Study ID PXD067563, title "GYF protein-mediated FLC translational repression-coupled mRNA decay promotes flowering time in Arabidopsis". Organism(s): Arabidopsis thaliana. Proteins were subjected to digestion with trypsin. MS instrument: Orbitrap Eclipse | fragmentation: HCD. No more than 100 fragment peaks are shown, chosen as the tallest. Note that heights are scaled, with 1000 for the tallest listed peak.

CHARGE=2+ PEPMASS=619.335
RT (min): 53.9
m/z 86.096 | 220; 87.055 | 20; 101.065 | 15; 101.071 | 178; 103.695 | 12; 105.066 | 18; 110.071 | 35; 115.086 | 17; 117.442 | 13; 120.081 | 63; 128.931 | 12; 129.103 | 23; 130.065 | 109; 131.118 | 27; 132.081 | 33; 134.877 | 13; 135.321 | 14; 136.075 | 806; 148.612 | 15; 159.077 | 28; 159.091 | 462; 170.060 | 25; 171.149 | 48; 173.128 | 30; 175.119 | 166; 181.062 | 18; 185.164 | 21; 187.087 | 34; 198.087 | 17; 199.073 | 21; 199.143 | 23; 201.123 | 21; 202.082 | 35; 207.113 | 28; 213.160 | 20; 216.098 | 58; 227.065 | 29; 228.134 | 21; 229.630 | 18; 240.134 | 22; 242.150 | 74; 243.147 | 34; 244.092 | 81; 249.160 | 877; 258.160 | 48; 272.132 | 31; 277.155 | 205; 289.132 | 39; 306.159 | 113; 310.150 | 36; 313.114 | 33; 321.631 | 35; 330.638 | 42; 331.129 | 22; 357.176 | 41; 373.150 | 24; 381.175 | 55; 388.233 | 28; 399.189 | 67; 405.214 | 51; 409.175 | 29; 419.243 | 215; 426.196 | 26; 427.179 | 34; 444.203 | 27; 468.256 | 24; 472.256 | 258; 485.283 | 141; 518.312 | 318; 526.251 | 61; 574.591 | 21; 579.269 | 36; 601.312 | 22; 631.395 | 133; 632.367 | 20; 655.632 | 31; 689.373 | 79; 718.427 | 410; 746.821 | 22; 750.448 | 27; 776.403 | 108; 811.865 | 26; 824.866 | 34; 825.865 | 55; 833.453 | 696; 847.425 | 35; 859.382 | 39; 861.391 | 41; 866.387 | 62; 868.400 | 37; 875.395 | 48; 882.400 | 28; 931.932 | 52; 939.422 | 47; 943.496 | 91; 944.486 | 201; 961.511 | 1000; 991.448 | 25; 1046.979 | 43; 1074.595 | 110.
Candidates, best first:
#1 YLQDSIVLMR, almost certain, 99%
Modifications: none
Formula: C55H92N14O16S
Calculated monoisotopic mass: 1236.6536 Da
Explained intensity: 68%
Precursor neutral mass: 1236.655 Da
Order not fixed by the main ion series: none
Fragment ions: y8 (961.511) | a2 (249.160) | imm Y (136.075) | y7 (833.453) | y6 (718.427) | y4 (518.312) | y8-H2O++ (472.256) | imm L/I (86.096) | y3 (419.243) | b2 (277.155) | y8-NH3 (944.486) | imm Q (101.071) | y1 (175.119) | y5 (631.395) | y2 (306.159) | y9 (1074.595) | y8-H2O (943.496) | int(QD) (244.092) | int(LQ) (242.150) | int(QD-CO) (216.098) | b3 (405.214) | int(LQD) (357.176) | y2-NH3 (289.132) | int(SI-CO) (173.128) | int(SI) (201.123) | int(IV-CO) (185.164) | int(IV) (213.160)